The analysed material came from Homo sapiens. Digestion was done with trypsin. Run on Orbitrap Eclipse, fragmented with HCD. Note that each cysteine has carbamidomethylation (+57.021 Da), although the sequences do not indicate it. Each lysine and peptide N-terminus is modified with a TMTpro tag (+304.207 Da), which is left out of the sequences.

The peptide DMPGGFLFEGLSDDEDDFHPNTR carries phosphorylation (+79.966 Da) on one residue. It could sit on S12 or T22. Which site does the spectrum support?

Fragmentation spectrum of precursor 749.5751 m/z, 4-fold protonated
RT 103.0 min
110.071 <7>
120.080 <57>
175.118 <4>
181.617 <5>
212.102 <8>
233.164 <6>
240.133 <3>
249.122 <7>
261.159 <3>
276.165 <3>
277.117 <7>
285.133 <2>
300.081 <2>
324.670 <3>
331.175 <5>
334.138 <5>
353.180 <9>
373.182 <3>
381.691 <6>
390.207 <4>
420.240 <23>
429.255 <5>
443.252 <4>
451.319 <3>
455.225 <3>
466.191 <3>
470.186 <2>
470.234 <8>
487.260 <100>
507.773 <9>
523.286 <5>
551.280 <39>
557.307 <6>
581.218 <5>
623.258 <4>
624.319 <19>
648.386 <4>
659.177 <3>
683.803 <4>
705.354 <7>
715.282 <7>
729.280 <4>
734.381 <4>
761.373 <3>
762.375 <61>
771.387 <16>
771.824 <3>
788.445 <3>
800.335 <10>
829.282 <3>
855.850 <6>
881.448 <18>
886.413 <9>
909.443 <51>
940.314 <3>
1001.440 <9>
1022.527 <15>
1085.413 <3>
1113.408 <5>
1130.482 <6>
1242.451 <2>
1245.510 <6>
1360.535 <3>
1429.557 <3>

Assigned site S12: DMPGGFLFEGLS(+79.97)DDEDDFHPNTR. y_4 at 487.260, y_5 at 624.319 and y_6 at 771.387: consistent with S12, not with T22.

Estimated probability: 0.99
Ions assigned: 110.071 (imm H) | 120.080 (imm F) | 175.118 (y_1) | 212.102 (internal-PN) | 233.164 (internal-FL-28) | 249.122 (internal-FE-28) | 261.159 (internal-FL) | 276.165 (y_2) | 277.117 (internal-FE) | 285.133 (internal-FH) | 334.138 (internal-FEG) | 373.182 (y_3-17) | 390.207 (y_3) | 420.240 (b_1) | 470.234 (y_4-17) | 487.260 (y_4) | 523.286 (a_2) | 551.280 (b_2) | 623.258 (y_10^2+) | 624.319 (y_5) | 705.354 (b_4) | 715.282 (y_12-98^2+) | 734.381 (a_5) | 762.375 (b_5) | 771.387 (y_6) | 771.824 (y_13-98^2+) | 800.335 (y_14-98^2+) | 881.448 (a_6) | 886.413 (y_7) | 909.443 (b_6) | 1001.440 (y_8) | 1022.527 (b_7) | 1130.482 (y_9) | 1245.510 (y_10) | 1360.535 (y_11) | 1429.557 (y_12-98)